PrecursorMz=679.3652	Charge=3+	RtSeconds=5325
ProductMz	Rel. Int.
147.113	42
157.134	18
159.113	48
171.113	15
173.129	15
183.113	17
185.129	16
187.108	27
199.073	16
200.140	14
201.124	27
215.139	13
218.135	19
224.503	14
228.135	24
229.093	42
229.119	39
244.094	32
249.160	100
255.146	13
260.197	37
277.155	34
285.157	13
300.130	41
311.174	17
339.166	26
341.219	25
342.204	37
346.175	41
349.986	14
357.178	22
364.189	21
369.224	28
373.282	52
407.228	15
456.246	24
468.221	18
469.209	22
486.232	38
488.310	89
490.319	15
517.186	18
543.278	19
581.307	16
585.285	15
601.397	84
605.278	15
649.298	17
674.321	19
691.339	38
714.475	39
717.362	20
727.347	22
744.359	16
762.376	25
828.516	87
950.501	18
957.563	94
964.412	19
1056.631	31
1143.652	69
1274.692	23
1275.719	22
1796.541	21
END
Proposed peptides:
  IYSVNNAMSVENLIDLLK (99%)
Modifications: none | Monoisotopic mass: 2035.0660 Da | Precursor error: +3.8 ppm | Share of listed intensity explained: 71% | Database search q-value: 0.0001 | Observed mass: 2035.074 Da | Stretches of unproven order: I1-Y2, V4-N6
Annotated peaks:
147.113  y1 +K
260.197  y2 +L
373.282  y3 +L
488.310  y4 +D
601.397  y5 +I
714.475  y6 +L
828.516  y7 +N
957.563  y8 +E
1056.631  y9 +V
1143.652  y10 +S
1274.692  y11 +M
277.155  b2 +IY
364.189  b3 +S
691.339  b6 +VNN
762.376  b7 +A
346.175  b3-H2O
674.321  b6-NH3
744.359  b7-H2O
249.160  a2
159.113  internal SV-CO
187.108  internal SV
200.140  internal NL-CO
201.124  internal VE-CO
228.135  internal NL
229.093  internal NN
229.119  internal VE
244.094  internal EN
300.130  internal NNA
339.166  internal ENL-H2O
341.219  internal NLI
342.204  internal LID
357.178  internal ENL
456.246  internal VENL

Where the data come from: Peptides were generated by digestion with trypsin. Peptides were fragmented with HCD.